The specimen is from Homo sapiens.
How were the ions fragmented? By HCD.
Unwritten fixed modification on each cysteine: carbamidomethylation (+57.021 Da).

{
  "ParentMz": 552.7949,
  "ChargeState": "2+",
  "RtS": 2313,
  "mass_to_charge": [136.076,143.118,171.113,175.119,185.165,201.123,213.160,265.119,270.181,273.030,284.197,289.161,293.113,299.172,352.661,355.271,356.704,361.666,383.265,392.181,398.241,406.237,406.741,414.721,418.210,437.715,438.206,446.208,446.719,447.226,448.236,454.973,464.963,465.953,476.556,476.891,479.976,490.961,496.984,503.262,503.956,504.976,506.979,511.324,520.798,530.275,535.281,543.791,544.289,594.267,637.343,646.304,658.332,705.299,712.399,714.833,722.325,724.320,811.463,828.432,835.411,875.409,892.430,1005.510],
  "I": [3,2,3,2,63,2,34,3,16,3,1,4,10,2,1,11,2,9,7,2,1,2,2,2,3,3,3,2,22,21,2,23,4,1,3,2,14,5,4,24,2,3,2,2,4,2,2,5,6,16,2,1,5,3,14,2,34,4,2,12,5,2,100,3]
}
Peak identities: y1 = 175.119; y2 = 289.161; y5 = 594.267; y6 = 722.325; y6 2+ = 361.666; y7 = 835.411; y7 2+ = 418.210; y8 = 892.430; y8 2+ = 446.719; y9 = 1005.510; y9 2+ = 503.262; b2 = 213.160; b3 = 270.181; b4 = 383.265; b5 = 511.324; y6-NH3 = 705.299; y6-H2O 2+ = 352.661; y8-CH4SO = 828.432; y8-NH3 = 875.409; y8-CH4SO 2+ = 414.721; y8-H2O 2+ = 437.715; y8-NH3 2+ = 438.206; a2 = 185.165; a4 = 355.271; parent-CH4SO 2+ = 520.798; parent-H2O 2+ = 543.791; int IG-CO = 143.118; int IG = 171.113; int IGL = 284.197; int GLQ = 299.172; int GLQM(ox) = 446.208; parent-H2O 2+ M+1 = 544.289
Plausible peptides:
  VIGLQM(ox)GTNR | 0.99
Modifications: oxidation on M6 | Elemental formula: C45H81N15O15S | Theoretical neutral mass: 1103.5757 Da | Precursor mass error: -0.4 ppm | Share of listed intensity explained: 73% | Cleavages seen: 7 of 9 | From protein: Transgelin-2 (TAGLN2, P37802) | Order not shown by the fragments: M6-T8